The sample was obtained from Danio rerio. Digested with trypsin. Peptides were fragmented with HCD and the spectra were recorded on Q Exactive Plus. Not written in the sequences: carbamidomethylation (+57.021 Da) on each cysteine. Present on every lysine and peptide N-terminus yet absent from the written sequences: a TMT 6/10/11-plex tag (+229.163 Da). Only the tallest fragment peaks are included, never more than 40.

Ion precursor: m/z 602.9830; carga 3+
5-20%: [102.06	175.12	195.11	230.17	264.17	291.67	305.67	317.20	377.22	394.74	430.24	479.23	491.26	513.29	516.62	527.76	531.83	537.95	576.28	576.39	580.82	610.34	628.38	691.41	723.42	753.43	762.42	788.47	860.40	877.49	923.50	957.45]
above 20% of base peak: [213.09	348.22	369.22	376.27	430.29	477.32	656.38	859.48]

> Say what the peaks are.
175.12 = y1 +R, 369.22 = y3 +PP, 860.40 = y8, 957.45 = y9 +P, 479.23 = y9 2+, 527.76 = y10 2+ +P, 576.28 = y11 2+ +P, 317.20 = b1 +S, 430.29 = b2 +L, 656.38 = b4 +PE, 753.43 = b5 +P, 762.42 = y8-H3PO4, 859.48 = y9-H3PO4, 430.24 = y9-H3PO4 2+, 628.38 = a4, 195.11 = internal PP, 102.06 = imm. E, 230.17 = intact tag

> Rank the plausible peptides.
SLPEPPPPVGGT[+79.9663]PPR, probability 99%